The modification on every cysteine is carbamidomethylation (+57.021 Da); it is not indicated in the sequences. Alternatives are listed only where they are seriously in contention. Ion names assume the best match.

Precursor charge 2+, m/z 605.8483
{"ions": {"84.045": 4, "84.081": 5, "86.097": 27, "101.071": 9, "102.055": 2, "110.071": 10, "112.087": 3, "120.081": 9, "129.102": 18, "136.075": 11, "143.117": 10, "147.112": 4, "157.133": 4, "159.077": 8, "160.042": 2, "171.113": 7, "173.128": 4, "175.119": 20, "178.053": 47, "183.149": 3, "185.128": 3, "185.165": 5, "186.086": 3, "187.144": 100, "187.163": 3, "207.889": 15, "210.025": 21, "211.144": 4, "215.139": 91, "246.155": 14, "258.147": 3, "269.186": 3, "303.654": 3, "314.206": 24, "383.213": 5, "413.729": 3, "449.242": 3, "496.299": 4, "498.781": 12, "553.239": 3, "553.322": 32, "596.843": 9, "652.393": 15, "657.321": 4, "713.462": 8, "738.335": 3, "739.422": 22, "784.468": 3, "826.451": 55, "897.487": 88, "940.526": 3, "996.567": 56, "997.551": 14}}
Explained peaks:
175.119: y1
246.155: y2
383.213: y3
496.299: y4
553.322: y5
652.393: y6
739.422: y7
826.451: y8
413.729: y8²⁺
897.487: y9
449.242: y9²⁺
996.567: y10
498.781: y10²⁺
215.139: b2
314.206: b3
187.144: a2
596.843: prec-H2O²⁺
143.117: internal-VA-CO
159.077: internal-AS
171.113: internal-VA
258.147: internal-VAS
86.097: immonium L/I
110.071: immonium H
112.087: immonium R-NH3
Top hit: TLVASSVGLHAR
Estimated confidence: very high, 99%
Modified residues: none | Precursor mass error: -0.8 ppm | Explained intensity: 74% | Bonds covered: 10 of 11 | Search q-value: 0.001 | Order not shown by the fragments: T1-L2

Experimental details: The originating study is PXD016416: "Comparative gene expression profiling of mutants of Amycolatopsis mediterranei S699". Sampled organism(s): Amycolatopsis mediterranei S699. The sample: material: cells. Digestion enzyme: trypsin. Source instrument: Q Exactive.